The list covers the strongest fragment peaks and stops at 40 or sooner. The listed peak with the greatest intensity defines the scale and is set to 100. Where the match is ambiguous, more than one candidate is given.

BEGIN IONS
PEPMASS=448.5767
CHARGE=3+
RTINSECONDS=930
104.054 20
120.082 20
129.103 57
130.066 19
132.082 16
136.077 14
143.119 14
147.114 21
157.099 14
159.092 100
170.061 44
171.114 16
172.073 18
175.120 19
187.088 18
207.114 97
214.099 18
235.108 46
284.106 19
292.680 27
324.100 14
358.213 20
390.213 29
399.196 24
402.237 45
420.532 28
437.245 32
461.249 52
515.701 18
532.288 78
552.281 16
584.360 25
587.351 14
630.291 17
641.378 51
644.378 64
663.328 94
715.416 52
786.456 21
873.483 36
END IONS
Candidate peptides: {"WNGLSAAGGKPSAK": "secure, 99%"}
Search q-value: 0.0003
Residues whose order the peaks leave open: W1-L4, G9-K10, P11-A13
Fragment matches: 147.114 y1; 402.237 y4; 587.351 y6; 644.378 y7; 715.416 y8; 358.213 y8^2; 786.456 y9; 873.483 y10; 437.245 y10^2; 129.103 y1-H2O; 284.106 b2-NH3; 159.092 immonium W

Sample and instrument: Conditions of this sample: material: cells; genotype: wild type; treatment: electron donor: methanol; dose: 20 mM; medium: sulfate basal medium with cobalt and vitamin B12; time: mid-exponential phase. The digestion used trypsin. MS2 spectra: HCD, acquired on Orbitrap Exploris 480.